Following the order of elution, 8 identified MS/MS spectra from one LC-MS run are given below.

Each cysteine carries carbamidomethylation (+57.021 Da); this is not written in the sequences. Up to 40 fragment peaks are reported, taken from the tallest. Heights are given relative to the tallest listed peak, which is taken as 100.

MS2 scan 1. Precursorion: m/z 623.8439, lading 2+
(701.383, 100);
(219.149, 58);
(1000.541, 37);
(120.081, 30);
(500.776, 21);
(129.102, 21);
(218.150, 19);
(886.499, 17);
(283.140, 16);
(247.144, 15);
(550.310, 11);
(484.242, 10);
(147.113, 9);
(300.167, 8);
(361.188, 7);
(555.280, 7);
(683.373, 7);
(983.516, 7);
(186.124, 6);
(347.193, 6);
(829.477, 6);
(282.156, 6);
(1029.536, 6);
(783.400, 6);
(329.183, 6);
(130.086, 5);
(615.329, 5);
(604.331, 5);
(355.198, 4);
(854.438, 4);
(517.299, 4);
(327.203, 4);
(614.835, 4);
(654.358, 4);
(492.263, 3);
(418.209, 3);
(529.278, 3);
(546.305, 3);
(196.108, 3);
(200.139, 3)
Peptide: FVNGKPSGIEAK [confident]
Mods: none; Calculated monoisotopic mass: 1245.6717 Da; Residues whose order the peaks leave open: G8-I9
Annotated peaks:
y1	147.113
y2	218.150
y3	347.193
y5	517.299
y6	604.331
y7	701.383
y8	829.477
y9	886.499
y10	1000.541
y10²⁺	500.776
y11²⁺	550.310
b2	247.144
b3	361.188
b4	418.209
b5	546.305
b10	1029.536
y1-H2O	129.102
y1-NH3	130.086
y2-H2O	200.139
y3-H2O	329.183
y7-H2O	683.373
y10-NH3	983.516
y10-NH3²⁺	492.263
b5-NH3	529.278
a2	219.149
prec-H2O²⁺	614.835
prec-NH3²⁺	615.329
internal GK	186.124
internal NGK	300.167
internal PSGI	355.198
internal PSGIE	484.242
internal PSGIEA	555.280
imm(F)	120.081

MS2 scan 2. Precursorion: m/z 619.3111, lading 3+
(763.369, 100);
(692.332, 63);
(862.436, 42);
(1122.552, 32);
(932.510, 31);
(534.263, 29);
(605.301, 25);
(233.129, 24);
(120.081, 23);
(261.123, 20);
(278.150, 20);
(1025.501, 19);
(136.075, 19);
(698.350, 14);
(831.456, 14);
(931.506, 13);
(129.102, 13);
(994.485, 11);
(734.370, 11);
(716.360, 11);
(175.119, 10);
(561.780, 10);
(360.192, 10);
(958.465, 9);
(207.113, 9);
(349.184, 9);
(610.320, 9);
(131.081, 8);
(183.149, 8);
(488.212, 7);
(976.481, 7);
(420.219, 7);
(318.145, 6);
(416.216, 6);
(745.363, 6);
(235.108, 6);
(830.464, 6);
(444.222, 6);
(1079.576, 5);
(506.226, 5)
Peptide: FSTSTPLPYVASANASSR [confident]
Mods: none; Calculated monoisotopic mass: 1854.9112 Da; Residues whose order the peaks leave open: F1-S2, T3-L7
Annotated peaks:
y1	175.119
y3	349.184
y4	420.219
y5	534.263
y6	605.301
y7	692.332
y8	763.369
y9	862.436
y10	1025.501
y11	1122.552
y11²⁺	561.780
b2	235.108
b7	734.370
b9	994.485
y8-H2O	745.363
b3-H2O	318.145
b5-H2O	506.226
b7-H2O	716.360
b9-H2O	976.481
a2	207.113
internal PY-CO	233.129
internal PY	261.123
internal PYV	360.192
imm(F)	120.081
imm(Y)	136.075

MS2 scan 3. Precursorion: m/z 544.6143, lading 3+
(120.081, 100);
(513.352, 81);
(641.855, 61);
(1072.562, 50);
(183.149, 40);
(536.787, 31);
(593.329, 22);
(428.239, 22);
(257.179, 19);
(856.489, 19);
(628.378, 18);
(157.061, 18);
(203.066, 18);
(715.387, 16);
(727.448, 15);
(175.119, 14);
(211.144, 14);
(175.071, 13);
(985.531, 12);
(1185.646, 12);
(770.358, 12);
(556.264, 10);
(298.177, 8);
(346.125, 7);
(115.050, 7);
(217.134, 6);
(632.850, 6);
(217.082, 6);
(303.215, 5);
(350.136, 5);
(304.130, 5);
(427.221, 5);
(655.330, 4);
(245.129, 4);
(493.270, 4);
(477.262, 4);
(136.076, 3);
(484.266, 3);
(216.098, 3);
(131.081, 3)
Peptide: SDFPLSEEVDPIKR [confident]
Mods: none; Calculated monoisotopic mass: 1630.8203 Da; Residues whose order the peaks leave open: S1-D2, P11-I12
Annotated peaks:
y1	175.119
y2	303.215
y4	513.352
y4²⁺	257.179
y5	628.378
y6	727.448
y7	856.489
y8	985.531
y8²⁺	493.270
y9	1072.562
y9²⁺	536.787
y10	1185.646
y10²⁺	593.329
y11²⁺	641.855
y11³⁺	428.239
y12²⁺	715.387
y12³⁺	477.262
b2	203.066
b3	350.136
y8-H2O²⁺	484.266
y11-H2O²⁺	632.850
a2	175.071
internal PL-CO	183.149
internal PL	211.144
internal SE	217.082
internal FP-CO	217.134
internal FP	245.129
internal PLS	298.177
internal SEE	346.125
internal PLSE	427.221
internal PLSEE	556.264
internal PLSEEV	655.330
imm(F)	120.081

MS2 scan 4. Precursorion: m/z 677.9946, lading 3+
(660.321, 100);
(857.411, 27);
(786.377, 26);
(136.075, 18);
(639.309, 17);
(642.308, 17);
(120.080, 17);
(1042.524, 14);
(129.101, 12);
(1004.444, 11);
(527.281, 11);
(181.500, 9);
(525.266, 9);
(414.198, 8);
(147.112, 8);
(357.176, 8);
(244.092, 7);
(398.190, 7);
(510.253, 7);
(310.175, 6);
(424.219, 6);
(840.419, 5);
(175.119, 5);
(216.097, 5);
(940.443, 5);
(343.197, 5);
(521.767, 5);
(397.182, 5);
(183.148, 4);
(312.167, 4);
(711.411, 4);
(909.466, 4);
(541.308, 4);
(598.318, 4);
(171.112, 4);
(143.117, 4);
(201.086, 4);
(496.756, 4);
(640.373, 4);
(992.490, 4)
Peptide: IGINEIAESTM(+15.99)AFNTNYK [confident]
Mods: oxidation on M11; Calculated monoisotopic mass: 2030.9619 Da; Residues whose order the peaks leave open: I1-G2, I3-E5, E8-T10
Annotated peaks:
y1	147.112
y2	310.175
y3	424.219
y4	525.266
y5	639.309
y6	786.377
y7	857.411
y8	1004.444
b2	171.112
b5	527.281
b6	640.373
b7	711.411
y1-H2O	129.101
b5-NH3	510.253
b9-H2O	909.466
a2	143.117
internal AE	201.086
internal NT	216.097
internal NE	244.092
internal INE	357.176
internal GINE	414.198
imm(F)	120.080
imm(Y)	136.075

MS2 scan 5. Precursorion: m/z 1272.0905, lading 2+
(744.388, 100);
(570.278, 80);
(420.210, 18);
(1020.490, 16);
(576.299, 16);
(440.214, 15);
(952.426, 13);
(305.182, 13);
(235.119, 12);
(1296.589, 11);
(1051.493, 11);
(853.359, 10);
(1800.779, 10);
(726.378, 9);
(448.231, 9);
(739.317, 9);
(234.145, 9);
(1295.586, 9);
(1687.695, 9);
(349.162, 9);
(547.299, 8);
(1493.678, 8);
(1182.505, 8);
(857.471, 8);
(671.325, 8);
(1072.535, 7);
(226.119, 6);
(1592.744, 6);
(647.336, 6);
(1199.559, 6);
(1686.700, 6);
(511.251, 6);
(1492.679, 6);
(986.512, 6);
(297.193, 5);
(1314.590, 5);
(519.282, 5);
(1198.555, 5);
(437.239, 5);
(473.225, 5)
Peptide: NNAGFPHNVVFDEDEIPAGVDASK at M+1 [probable]
Mods: none; Calculated monoisotopic mass: 2541.1772 Da; Residues whose order the peaks leave open: N1-V10, F11-D14
Annotated peaks:
y2	234.145
y3	305.182
y4	420.210
y5	519.282
y6	576.299
y7	647.336
y8	744.388
y9	857.471
y10	986.512
y14	1492.679
b23²⁺	1198.555
y8-H2O	726.378
b12-NH3	1295.586
internal PAG	226.119
internal PH	235.119
internal PHN	349.162
internal PAGVD	440.214
internal PHNV	448.231
internal PAGVDA	511.251
internal PHNVV	547.299
b12-NH3 iso1	1296.589
y14 iso1	1493.678

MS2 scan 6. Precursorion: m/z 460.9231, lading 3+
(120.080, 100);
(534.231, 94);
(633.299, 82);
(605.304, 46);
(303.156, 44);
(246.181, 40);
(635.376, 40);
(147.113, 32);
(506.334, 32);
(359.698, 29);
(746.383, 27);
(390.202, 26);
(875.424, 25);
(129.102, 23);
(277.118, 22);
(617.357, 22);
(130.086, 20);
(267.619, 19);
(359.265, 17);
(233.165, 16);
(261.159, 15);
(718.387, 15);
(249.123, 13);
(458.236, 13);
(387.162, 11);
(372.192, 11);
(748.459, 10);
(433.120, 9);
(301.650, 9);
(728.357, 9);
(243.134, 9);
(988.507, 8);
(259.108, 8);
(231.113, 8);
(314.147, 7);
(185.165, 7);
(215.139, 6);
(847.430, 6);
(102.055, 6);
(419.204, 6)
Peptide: FDRDVLEFLVK [confident]
Mods: none; Calculated monoisotopic mass: 1379.7449 Da; Residues whose order the peaks leave open: F1-R3
Annotated peaks:
y1	147.113
y2	246.181
y3	359.265
y4	506.334
y5	635.376
y6	748.459
b3	419.204
b4	534.231
b4²⁺	267.619
b5	633.299
b6	746.383
b7	875.424
y1-H2O	129.102
y1-NH3	130.086
b4-NH3²⁺	259.108
a5	605.304
a6	718.387
a7	847.430
internal LE-CO	215.139
internal FL-CO	233.165
internal LE	243.134
internal EF-CO	249.123
internal FL	261.159
internal EF	277.118
internal LEF-H2O	372.192
internal DRD	387.162
internal LEF	390.202
imm(E)	102.055
imm(F)	120.080

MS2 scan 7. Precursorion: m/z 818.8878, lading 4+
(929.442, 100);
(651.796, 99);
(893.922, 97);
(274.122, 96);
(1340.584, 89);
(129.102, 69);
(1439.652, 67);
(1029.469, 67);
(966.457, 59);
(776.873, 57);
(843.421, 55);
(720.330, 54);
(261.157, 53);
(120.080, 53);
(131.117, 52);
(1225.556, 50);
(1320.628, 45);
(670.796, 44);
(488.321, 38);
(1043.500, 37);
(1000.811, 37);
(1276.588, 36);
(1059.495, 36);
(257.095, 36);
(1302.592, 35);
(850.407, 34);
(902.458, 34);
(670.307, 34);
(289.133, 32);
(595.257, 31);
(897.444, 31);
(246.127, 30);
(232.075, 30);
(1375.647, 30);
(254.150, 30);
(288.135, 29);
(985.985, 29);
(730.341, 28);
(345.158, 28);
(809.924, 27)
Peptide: LCACKPISEQDLASFIVDCVM(+15.99)SEDKVNK [confident]
Mods: oxidation on M21; Calculated monoisotopic mass: 3271.5233 Da; Residues whose order the peaks leave open: L1-C2, C4-K5, S8-E9, C19-V20, M21-D24, K25-V26, N27-K28
Annotated peaks:
y2	261.157
y4	488.321
y8	966.457
y10	1225.556
y11	1340.584
y11²⁺	670.796
y12	1439.652
y12²⁺	720.330
y13²⁺	776.873
y14²⁺	850.407
y15²⁺	893.922
y16²⁺	929.442
y17²⁺	985.985
y18²⁺	1043.500
y23²⁺	1320.628
b2	274.122
b3	345.158
b6	730.341
b7	843.421
b9	1059.495
b11	1302.592
b11²⁺	651.796
y1-H2O	129.102
y8-CH4SO	902.458
y11-CH4SO	1276.588
y12-CH4SO	1375.647
y16-CH4SO²⁺	897.444
a2	246.127
internal CA	232.075
internal CK	289.133
internal PISEQD	670.307
imm(F)	120.080

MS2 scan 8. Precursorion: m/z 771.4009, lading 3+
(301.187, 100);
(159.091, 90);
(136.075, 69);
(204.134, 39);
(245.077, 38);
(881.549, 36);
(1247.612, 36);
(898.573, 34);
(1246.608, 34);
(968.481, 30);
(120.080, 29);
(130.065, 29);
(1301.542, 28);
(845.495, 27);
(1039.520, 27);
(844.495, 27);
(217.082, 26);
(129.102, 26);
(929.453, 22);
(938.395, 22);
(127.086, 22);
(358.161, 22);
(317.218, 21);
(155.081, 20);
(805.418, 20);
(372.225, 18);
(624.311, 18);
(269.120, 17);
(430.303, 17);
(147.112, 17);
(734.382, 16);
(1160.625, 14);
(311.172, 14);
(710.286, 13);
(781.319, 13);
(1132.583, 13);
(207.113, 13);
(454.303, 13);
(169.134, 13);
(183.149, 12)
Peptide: DELYKECYEALQGGLLLLGK [probable]
Mods: only the fixed ones; Calculated monoisotopic mass: 2311.1770 Da; Residues whose order the peaks leave open: D1-E2, Y4-C7, Y8-A10, Q12-L16
Annotated peaks:
y1	147.112
y2	204.134
y3	317.218
y4	430.303
y9	898.573
b2	245.077
b3	358.161
b7	938.395
b10	1301.542
y1-H2O	129.102
y9-NH3	881.549
a2	217.082
imm(Y)	136.075

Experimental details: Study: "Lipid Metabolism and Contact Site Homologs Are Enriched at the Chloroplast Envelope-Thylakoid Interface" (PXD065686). Sample origin: Lathyrus oleraceus. The sample: material: chloroplast membrane fraction; extract: sucrose gradient membrane fraction, in-gel tryptic digest. The proteins had been digested by trypsin. Source instrument: Orbitrap Eclipse.